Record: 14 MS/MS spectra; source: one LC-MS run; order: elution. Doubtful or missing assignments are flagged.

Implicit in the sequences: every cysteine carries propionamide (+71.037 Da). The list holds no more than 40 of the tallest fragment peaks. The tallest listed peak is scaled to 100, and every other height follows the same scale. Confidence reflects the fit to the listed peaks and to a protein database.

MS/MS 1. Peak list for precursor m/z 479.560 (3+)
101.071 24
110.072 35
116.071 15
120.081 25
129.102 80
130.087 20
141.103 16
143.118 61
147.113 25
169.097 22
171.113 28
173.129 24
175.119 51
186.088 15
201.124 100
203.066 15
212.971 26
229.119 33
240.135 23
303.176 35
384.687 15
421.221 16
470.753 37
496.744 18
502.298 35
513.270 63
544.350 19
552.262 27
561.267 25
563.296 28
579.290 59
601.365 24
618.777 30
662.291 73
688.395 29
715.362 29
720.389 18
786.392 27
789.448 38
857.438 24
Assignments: {"y1 +R": 175.12, "y2 +Q": 303.18, "y4 +KI": 544.35, "y7(2+) +DW(+31.99)D": 496.74, "y8(2+) +E": 561.27, "y9(2+) +D": 618.78, "y10(2+) +S": 662.29, "b2 +IS": 201.12, "y8-H2O(2+)": 552.26, "a2": 173.13, "Imm-Q": 101.07}
Proposed sequence: ISDEDW(+31.99)DKIQR - 85%

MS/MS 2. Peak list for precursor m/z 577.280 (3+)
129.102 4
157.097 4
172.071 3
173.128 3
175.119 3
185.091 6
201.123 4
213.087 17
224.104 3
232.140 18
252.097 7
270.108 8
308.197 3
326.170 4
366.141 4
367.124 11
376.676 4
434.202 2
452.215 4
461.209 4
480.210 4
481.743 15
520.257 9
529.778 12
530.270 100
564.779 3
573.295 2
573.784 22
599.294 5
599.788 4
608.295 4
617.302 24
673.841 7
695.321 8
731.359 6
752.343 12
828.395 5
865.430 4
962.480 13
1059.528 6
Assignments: {"y1 +R": 175.12, "y2 +G": 232.14, "y5 +GGN(+0.98)": 461.21, "y7 +PH": 695.32, "y8 +G": 752.34, "y8(2+)": 376.68, "y9 +L": 865.43, "y10 +P": 962.48, "y10(2+)": 481.74, "y11 +P": 1059.53, "y11(2+)": 530.27, "y12(2+) +S": 573.78, "y13(2+) +S": 617.30, "y14(2+) +L": 673.84, "y15(2+) +D": 731.36, "y16(3+) +P": 520.26, "b2 +NG": 172.07, "y12-H2O(2+)": 564.78, "y13-H2O(2+)": 608.30, "b3-NH3": 252.10, "b4-H2O": 366.14, "b4-NH3": 367.12, "b5-NH3": 480.21, "SP-CO internal": 157.10, "LS-CO internal": 173.13, "SP internal": 185.09, "LS internal": 201.12, "PD internal": 213.09, "GPD internal": 270.11, "PPL internal": 308.20, "PDL internal": 326.17}
Proposed sequence: NGPDLSSPPLGPHGGN(+0.98)GR - 98%

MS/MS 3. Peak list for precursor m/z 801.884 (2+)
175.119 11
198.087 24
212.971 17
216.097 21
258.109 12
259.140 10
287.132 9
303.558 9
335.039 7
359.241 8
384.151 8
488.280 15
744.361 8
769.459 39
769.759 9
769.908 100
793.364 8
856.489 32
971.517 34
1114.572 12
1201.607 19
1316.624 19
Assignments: {"y1 +R": 175.12, "y3 +AI": 359.24, "y4 +E": 488.28, "y7 +PAI": 769.46, "y8 +S": 856.49, "y9 +D": 971.52, "y10 +E(+14.02)": 1114.57, "y11 +S": 1201.61, "y12 +D": 1316.62, "b3 +GSA": 216.10, "b4 +A": 287.13, "b3-H2O": 198.09, "b5-H2O": 384.15, "a4": 259.14, "parent-NH3(2+)": 793.36, "AAD internal": 258.11}
Proposed sequence: GSAADSE(+14.02)DSPAIEAIR - 90%

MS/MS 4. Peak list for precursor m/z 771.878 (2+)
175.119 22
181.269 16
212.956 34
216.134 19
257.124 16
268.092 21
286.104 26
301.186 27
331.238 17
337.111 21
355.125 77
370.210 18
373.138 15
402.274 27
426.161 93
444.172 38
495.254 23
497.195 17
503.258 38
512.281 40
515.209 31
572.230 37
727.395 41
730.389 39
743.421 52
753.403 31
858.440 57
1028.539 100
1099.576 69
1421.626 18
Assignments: {"y1 +R": 175.12, "y5": 503.26, "y7 +NL": 730.39, "y8 +Q": 858.44, "y10 +GL": 1028.54, "y11 +A": 1099.58, "b2 +(+27.99)-EQ": 286.10, "b3 +S": 373.14, "b4 +A": 444.17, "b5 +A": 515.21, "b6 +G": 572.23, "b2-H2O": 268.09, "b3-H2O": 355.13, "b4-H2O": 426.16, "b5-H2O": 497.20, "AGLQ internal": 370.21}
Proposed sequence: (+27.99)-EQSAAGLQNLGAAER - 90%

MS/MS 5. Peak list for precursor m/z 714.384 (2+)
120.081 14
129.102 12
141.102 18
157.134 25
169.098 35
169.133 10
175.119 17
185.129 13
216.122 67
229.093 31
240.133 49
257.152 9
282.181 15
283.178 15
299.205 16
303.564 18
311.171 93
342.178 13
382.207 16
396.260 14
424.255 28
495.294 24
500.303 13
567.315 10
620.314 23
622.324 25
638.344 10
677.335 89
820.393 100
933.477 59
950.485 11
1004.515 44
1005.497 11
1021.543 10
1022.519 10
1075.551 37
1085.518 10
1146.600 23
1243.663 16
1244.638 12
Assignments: {"y1 +R": 175.12, "y5": 620.31, "y6 +G": 677.34, "y7 +E(+14.02)": 820.39, "y8 +I": 933.48, "y9 +A": 1004.52, "y10 +A": 1075.55, "y12(2+) +PA": 622.32, "b2 +AL": 185.13, "b3 +P": 282.18, "b5 +AA": 424.26, "b6 +A": 495.29, "a2": 157.13, "a5": 396.26, "PA-CO internal": 141.10, "PA internal": 169.10, "PAA internal": 240.13, "IE(+14.02) internal": 257.15, "PAAA internal": 311.17, "PAAAIE(+14.02) internal": 567.32}
Proposed sequence: ALPAAAIE(+14.02)GPAYNR - 90%

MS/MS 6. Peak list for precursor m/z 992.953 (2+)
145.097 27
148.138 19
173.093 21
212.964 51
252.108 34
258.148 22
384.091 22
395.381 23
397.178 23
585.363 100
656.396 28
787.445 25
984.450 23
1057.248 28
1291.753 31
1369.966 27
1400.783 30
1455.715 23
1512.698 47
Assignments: {"y5": 585.36, "y6 +A": 656.40, "y7 +M": 787.45, "y13": 1512.70, "b2 +TA": 173.09, "a2": 145.10, "parent-NH3(2+)": 984.45}
Proposed sequence: TANDAGYFDNEMAPVE(+14.02)VK - 35%

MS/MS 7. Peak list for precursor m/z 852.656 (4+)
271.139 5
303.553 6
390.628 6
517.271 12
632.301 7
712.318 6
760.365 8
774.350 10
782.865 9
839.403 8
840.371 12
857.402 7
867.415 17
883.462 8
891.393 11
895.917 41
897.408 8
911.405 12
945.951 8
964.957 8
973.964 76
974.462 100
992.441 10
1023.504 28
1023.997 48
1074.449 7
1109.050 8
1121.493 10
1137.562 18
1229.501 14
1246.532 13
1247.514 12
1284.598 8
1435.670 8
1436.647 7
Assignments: {"y4": 517.27, "y5 +D": 632.30, "y6 +Q": 760.37, "y7 +M": 891.39, "y8 +T": 992.44, "y9 +E": 1121.49, "y12 +GEK": 1435.67, "y15(2+) +GIQ": 867.42, "y16(2+) +G": 895.92, "y18(2+) +GV": 973.96, "y19(2+) +V": 1023.50, "b10": 857.40, "b15": 1246.53, "y18-H2O(2+)": 964.96, "b8-NH3": 712.32, "b10-NH3": 840.37, "b15-NH3": 1229.50, "GVGG internal": 271.14, "y18(2+) iso1": 974.46, "y19(2+) iso1": 1024.00}
Proposed sequence: GGWGSGNLGAGM(+15.99)AGGLVGVGGIQGEKETMQDLNDR at M+3 - 80%; alternatively GGWGSGNLGAGM(+15.99)AGGLVGVGGIQ(+0.98)GEKETMQDLNDR at M+2 - 5%

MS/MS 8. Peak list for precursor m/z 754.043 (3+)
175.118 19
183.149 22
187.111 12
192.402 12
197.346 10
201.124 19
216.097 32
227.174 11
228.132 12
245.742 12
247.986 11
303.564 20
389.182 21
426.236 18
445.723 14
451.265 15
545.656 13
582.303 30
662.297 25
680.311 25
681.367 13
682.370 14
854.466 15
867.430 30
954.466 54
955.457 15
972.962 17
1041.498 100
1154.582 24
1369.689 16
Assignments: {"y1 +R": 175.12, "y3 +YL": 451.27, "y4 +M": 582.30, "y5 +V": 681.37, "y7 +GE": 867.43, "y8 +S": 954.47, "y9 +S": 1041.50, "y10 +L": 1154.58, "y12 +SQ": 1369.69, "b6": 680.31, "b6-H2O": 662.30, "SL internal": 201.12, "SQ internal": 216.10, "y5 iso1": 682.37}
Proposed sequence: FCGTSLPISQLSSGEVMYLR at M+1 - 99%

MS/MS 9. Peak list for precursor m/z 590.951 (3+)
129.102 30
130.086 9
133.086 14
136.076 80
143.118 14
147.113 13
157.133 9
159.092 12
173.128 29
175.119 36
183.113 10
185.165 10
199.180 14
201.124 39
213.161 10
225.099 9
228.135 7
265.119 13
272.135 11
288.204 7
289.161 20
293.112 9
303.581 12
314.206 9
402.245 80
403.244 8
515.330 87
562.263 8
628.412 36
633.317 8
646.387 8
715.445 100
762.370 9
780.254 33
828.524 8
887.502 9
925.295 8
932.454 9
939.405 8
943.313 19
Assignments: {"y1 +R": 175.12, "y2 +N": 289.16, "y3 +L": 402.25, "y4 +I": 515.33, "y5 +L": 628.41, "y6 +S": 715.45, "y7 +L": 828.52, "b6": 780.25, "b7 +Y": 943.31, "y2-NH3": 272.14, "LS-CO internal": 173.13, "LS-H2O internal": 183.11, "LS internal": 201.12, "LN internal": 228.14, "LSL internal": 314.21, "Imm-Y": 136.08}
Proposed sequence: M(+31.99)PCTEDYLSLILNR - 85%

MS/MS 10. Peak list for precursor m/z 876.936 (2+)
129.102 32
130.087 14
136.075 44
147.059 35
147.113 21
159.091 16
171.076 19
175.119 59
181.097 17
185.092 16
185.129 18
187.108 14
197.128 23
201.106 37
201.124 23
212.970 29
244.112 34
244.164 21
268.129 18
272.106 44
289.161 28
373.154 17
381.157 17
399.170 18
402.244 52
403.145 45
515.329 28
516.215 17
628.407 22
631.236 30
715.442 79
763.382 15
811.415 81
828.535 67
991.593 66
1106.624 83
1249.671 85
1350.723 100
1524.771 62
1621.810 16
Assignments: {"y1 +R": 175.12, "y2 +N": 289.16, "y3 +L": 402.24, "y4 +I": 515.33, "y5 +L": 628.41, "y6 +S": 715.44, "y7 +L": 828.54, "y8 +Y": 991.59, "y9 +D": 1106.62, "y10 +E(+14.02)": 1249.67, "y11 +T": 1350.72, "y12 +C": 1524.77, "y13 +P": 1621.81, "y13(2+)": 811.42, "b3 +MPC": 403.15, "a2": 201.11, "LS internal": 201.12, "PC-CO internal": 244.11, "PC internal": 272.11, "PCT internal": 373.15, "PCTE(+14.02)D internal": 631.24, "Imm-Y": 136.08}
Proposed sequence: MPCTE(+14.02)DYLSLILNR - 90%

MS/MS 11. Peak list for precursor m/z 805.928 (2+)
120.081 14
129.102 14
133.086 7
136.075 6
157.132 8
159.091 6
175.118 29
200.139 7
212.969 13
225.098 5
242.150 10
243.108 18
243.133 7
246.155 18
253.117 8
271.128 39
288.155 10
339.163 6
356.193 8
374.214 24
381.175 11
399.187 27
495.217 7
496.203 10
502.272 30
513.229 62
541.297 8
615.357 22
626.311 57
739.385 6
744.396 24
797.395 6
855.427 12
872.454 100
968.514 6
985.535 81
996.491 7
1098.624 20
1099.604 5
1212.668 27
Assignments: {"y1 +R": 175.12, "y2 +A": 246.16, "y3 +Q": 374.21, "y4 +Q": 502.27, "y5 +L": 615.36, "y6 +E": 744.40, "y7 +Q": 872.45, "y8 +I": 985.54, "y9 +L": 1098.62, "y10 +N": 1212.67, "b2 +(+27.99)-EL": 271.13, "b3 +Q": 399.19, "b4 +N": 513.23, "b5 +L": 626.31, "b8 +IQE": 996.49, "y7-NH3": 855.43, "y8-NH3": 968.51, "y9-NH3(2+)": 541.30, "b2-H2O": 253.12, "b3-H2O": 381.18, "b4-H2O": 495.22, "b4-NH3": 496.20, "a2": 243.13, "LQ internal": 242.15, "QN internal": 243.11, "LQN internal": 356.19}
Proposed sequence: (+27.99)-ELQNLIQELQQAR - 90%

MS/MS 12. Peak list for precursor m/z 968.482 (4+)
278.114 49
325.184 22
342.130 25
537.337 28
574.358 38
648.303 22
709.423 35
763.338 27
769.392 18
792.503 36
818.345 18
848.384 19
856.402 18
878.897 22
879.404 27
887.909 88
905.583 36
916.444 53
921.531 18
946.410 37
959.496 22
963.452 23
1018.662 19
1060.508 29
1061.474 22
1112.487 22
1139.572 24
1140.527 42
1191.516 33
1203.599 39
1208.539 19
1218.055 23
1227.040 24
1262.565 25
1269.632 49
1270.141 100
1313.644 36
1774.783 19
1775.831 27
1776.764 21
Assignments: {"y5": 648.30, "y6 +D": 763.34, "y8 +SL": 963.45, "y15": 1774.78, "y15(2+)": 887.91, "y18(2+) +MTD": 1061.47, "b6": 537.34, "b9 +ALA": 792.50, "b10 +L": 905.58, "b11 +L": 1018.66, "y15-H2O(2+)": 878.90, "y15-NH3(2+)": 879.40, "LGPG internal": 325.18}
Proposed sequence: LLGPGVALALLEAQAATGTMTDPHSLETM(+15.99)SLDEAVCR at M+2 - 85%

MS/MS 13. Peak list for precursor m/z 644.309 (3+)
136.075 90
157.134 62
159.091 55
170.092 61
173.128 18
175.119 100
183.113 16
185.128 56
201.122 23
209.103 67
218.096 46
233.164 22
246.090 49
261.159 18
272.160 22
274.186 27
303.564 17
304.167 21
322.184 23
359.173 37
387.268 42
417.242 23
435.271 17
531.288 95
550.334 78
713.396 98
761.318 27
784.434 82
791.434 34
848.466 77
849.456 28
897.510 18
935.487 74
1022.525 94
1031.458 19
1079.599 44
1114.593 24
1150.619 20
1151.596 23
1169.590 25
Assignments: {"y1 +R": 175.12, "y2 +E": 304.17, "y3 +L": 417.24, "y4 +N": 531.29, "y6 +FL": 791.43, "y7 +G": 848.47, "y8 +S": 935.49, "y9 +S": 1022.53, "y10 +F": 1169.59, "b2 +NM": 246.09, "b3 +L": 359.17, "b6 +SEW": 761.32, "y10-H2O": 1151.60, "a2": 218.10, "LS-CO internal": 173.13, "LS-H2O internal": 183.11, "LS internal": 201.12, "FL-CO internal": 233.16, "FL internal": 261.16, "Imm-W": 159.09}
Proposed sequence: NMLSEWFSSGFLNLER at M+1 - 99%

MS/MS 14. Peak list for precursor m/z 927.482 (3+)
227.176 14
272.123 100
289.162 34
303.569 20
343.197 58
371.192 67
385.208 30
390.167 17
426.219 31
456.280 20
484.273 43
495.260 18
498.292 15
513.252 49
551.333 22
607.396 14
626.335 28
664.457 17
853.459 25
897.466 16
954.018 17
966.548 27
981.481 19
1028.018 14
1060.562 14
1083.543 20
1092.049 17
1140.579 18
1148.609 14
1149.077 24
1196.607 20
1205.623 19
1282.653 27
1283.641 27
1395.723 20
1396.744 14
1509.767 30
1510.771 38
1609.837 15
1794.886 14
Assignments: {"y3 +GGR": 289.16, "y4 +H": 426.22, "y5 +S": 513.25, "y6 +L": 626.34, "y8 +NL": 853.46, "y9 +L": 966.55, "y12 +SND": 1282.65, "y13 +L": 1395.72, "y14 +N(+0.98)": 1510.77, "y15 +V": 1609.84, "y17 +AN": 1794.89, "y19(2+) +M(+15.99)L": 1028.02, "y21(2+) +IE": 1149.08, "y22(2+) +I": 1205.62, "b3 +GVD": 272.12, "b4 +V": 371.19, "b5 +I": 484.27, "y20-H2O(2+)": 1083.54, "y21-NH3(2+)": 1140.58, "y22-H2O(2+)": 1196.61, "a4": 343.20, "a5": 456.28, "II internal": 227.18, "IEM(+15.99) internal": 390.17}
Proposed sequence: GVDVIIEM(+15.99)LANVN(+0.98)LSNDLNLLSHGGR - 35%; alternatively GVDVIIEM(+15.99)LANVNLSN(+0.98)DLNLLSHGGR - 35%; alternatively GVDVIIEM(+15.99)LAN(+0.98)VNLSNDLNLLSHGGR - 10%; alternatively GVDVIIEM(+15.99)LANVNLSNDLNLLSHGGR at M+1 - 5%

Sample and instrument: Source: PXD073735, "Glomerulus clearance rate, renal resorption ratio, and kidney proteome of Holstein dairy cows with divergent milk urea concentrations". The analysed material came from Bos taurus. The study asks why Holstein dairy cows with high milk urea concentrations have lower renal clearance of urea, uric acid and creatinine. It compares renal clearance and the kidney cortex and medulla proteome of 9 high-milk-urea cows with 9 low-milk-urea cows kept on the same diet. Sample conditions: strain: German Holstein; material: kidney cortex and medulla; medium: total mixed ration, 15% crude protein. Peptides were produced with trypsin as the protease. Mass spectrometer used: Q Exactive HF.